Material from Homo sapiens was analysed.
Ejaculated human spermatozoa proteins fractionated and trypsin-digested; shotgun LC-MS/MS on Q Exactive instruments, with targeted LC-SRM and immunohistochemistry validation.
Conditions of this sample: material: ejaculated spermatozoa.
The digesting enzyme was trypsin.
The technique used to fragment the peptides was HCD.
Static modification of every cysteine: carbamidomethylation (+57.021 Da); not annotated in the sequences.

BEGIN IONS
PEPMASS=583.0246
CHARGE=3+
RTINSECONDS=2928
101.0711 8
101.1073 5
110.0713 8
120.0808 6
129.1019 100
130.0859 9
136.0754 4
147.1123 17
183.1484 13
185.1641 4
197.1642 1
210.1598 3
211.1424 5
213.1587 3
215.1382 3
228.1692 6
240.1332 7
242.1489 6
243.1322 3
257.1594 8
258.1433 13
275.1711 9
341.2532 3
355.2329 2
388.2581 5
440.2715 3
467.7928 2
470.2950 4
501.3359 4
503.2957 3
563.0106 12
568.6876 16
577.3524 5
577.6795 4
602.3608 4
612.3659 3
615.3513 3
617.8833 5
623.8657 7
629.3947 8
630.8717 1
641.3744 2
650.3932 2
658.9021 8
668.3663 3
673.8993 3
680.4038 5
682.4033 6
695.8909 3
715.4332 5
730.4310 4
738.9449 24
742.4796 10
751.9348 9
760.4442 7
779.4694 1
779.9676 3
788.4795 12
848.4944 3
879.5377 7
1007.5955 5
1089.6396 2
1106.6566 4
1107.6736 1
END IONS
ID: [Carbamyl]-KVIEKVQHIQLLQK
Confidence in the match: more likely than not
Also possible: KVIEK[Carbamyl]VQHIQLLQK (less likely)
From protein: Fibrinogen alpha chain (FGA, P02671)
Protein positions: 144-157
Measured neutral mass: 1746.052 Da
Marked peaks for the leading candidate:
101.0711,immonium Q
101.1073,immonium K
110.0713,immonium H
129.1019,y1-H2O
130.0859,y1-NH3
147.1123,y1
185.1641,int. VI-CO
213.1587,int. VI
215.1382,int. IE-CO
228.1692,int. KV
242.1489,int. IQ
243.1322,int. IE
257.1594,y2-H2O
258.1433,y2-NH3
275.1711,y2
355.2329,int. IQL
388.2581,y3
440.2715,y7²⁺
470.2950,int. VIEK
501.3359,y4
503.2957,b8²⁺
577.3524,p-NH3³⁺
612.3659,y5-NH3
615.3513,b10-NH3²⁺
617.8833,y10²⁺
623.8657,b10²⁺
629.3947,y5
680.4038,b11²⁺
682.4033,y11²⁺
730.4310,y12-NH3²⁺
738.9449,y12²⁺
742.4796,y6
779.4694,y13-H2O²⁺
779.9676,y13-NH3²⁺
788.4795,y13²⁺
879.5377,y7
1007.5955,y8
1089.6396,y9-NH3
1106.6566,y9